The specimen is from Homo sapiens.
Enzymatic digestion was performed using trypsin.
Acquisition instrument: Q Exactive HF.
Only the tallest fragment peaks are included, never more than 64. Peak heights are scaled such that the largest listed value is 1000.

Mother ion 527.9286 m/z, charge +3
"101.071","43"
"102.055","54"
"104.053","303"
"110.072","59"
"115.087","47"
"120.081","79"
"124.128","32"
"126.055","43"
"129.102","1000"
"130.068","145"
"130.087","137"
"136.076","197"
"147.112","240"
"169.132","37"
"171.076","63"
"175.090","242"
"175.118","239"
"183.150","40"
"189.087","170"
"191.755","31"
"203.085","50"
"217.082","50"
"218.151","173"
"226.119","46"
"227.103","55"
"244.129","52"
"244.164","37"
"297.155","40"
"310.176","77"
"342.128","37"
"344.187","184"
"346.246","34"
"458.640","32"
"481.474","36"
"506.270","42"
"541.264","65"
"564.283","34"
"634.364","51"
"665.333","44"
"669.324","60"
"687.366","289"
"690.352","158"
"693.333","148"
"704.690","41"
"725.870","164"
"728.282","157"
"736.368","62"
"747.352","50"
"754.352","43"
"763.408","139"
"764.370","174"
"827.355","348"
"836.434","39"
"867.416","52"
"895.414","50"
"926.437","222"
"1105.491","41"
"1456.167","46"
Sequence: MAFRYPEPEDKAK
How sure: confident
Molecular formula: C71H108N18O21S
Calculated monoisotopic mass: 1580.7657 Da
Cleavages seen: 7 of 12
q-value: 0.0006
Source protein: NAD-dependent malic enzyme, mitochondrial (ME2, P23368)
Protein positions: 539-551
Precursor neutral mass: 1580.764 Da
Matched peaks: 102.055: imm. E, 104.053: imm. M, 120.081: imm. F, 129.102: y1-H2O, 130.087: y1-NH3, 136.076: imm. Y, 147.112: y1, 175.090: a2, 203.085: b2, 218.151: y2, 342.128: PED internal, 344.187: y6++, 346.246: y3, 541.264: PEDKA internal, 669.324: b5, 687.366: y6, 690.352: y11++, 725.870: y12++, 867.416: a7, 895.414: b7